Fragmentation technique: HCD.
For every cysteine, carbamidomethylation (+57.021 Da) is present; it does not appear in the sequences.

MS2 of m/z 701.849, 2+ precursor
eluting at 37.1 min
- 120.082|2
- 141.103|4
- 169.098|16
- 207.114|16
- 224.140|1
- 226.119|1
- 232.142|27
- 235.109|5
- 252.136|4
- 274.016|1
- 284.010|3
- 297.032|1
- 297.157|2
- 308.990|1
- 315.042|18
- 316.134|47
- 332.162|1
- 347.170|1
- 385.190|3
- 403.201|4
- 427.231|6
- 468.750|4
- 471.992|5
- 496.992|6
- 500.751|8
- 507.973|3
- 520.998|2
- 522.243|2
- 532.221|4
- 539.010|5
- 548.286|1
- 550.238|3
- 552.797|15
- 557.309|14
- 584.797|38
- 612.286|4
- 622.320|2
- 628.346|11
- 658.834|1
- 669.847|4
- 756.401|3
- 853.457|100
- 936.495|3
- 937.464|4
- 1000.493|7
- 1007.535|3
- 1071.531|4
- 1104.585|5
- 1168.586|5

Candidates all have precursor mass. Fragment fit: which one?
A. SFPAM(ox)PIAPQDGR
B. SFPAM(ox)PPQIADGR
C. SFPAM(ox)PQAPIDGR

C, SFPAM(ox)PQAPIDGR. Series b and y, matched ions: 14 for A, 14 for B and 16 for C.

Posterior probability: 0.99
Annotation: 120.08 imm(F), 141.10 int PA-CO, 169.10 int PA, 207.11 a2, 226.12 int PQ, 232.14 y2, 235.11 b2, 297.16 int PQA, 316.13 int PAM(ox), 332.16 b3, 347.17 y3, 385.19 b4-H2O, 403.20 b4, 427.23 y8^2, 468.75 y9-CH4SO^2, 500.75 y9^2, 522.24 a5, 532.22 b5-H2O, 550.24 b5, 552.80 y11-CH4SO^2, 557.31 y5, 584.80 y11^2, 612.29 int PAM(ox)PQA, 622.32 int PQAPID, 628.35 y6, 669.85 precursor-CH4SO^2, 756.40 y7, 853.46 y8, 936.50 y9-CH4SO, 1000.49 y9, 1007.54 y10-CH4SO, 1071.53 y10, 1104.59 y11-CH4SO, 1168.59 y11